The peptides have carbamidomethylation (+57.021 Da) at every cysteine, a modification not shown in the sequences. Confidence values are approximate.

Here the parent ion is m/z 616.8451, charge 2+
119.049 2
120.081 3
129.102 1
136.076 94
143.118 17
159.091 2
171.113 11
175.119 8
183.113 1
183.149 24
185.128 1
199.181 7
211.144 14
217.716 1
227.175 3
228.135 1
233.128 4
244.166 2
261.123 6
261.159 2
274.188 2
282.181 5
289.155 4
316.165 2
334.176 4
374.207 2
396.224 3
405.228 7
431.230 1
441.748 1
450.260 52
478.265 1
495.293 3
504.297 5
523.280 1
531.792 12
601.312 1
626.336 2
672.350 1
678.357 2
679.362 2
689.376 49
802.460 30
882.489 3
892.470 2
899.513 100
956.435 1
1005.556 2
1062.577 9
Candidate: GIYPLANVMVR
Match confidence: near certain
Other candidates: -
Elemental formula: C56H93N15O14S
Precursor error: +0.8 ppm
Cleavages seen: 8 of 10
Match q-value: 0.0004
Organism: Phaffia rhodozyma
Residues whose order the peaks leave open: G1-I2, A6-N7
Peak identities:
119.049 2 ?
120.081 3 ?
129.102 1 ?
136.076 94 Y immonium
143.118 17 a(2)
159.091 2 ?
171.113 11 b(2)
175.119 8 y(1)
183.113 1 ?
183.149 24 internal-PL-CO
185.128 1 internal-LA
199.181 7 ?
211.144 14 internal-PL
217.716 1 ?
227.175 3 ?
228.135 1 ?
233.128 4 internal-YP-CO
244.166 2 ?
261.123 6 internal-YP
261.159 2 ?
274.188 2 y(2)
282.181 5 internal-PLA
289.155 4 ?
316.165 2 b(3)-H2O
334.176 4 b(3)
374.207 2 internal-IYP
396.224 3 internal-PLAN
405.228 7 y(3)
431.230 1 b(4)
441.748 1 y(8)-NH3^2+
450.260 52 y(8)^2+
478.265 1 ?
495.293 3 internal-PLANV
504.297 5 y(4)
523.280 1 y(9)-NH3^2+
531.792 12 y(9)^2+
601.312 1 y(5)-NH3
626.336 2 internal-PLANVM
672.350 1 y(6)-NH3
678.357 2 ?
679.362 2 ?
689.376 49 y(6)
802.460 30 y(7)
882.489 3 y(8)-NH3
892.470 2 ?
899.513 100 y(8)
956.435 1 ?
1005.556 2 ?
1062.577 9 y(9)

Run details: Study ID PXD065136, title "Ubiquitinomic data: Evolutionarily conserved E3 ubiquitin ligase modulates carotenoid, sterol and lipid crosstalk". The sample was taken from Phaffia rhodozyma. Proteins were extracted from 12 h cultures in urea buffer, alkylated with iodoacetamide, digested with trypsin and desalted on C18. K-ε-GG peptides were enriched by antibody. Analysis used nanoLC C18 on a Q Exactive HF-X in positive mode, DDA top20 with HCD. The protein sample was treated with trypsin for digestion. Instrument = Q Exactive HF-X; fragmentation = HCD.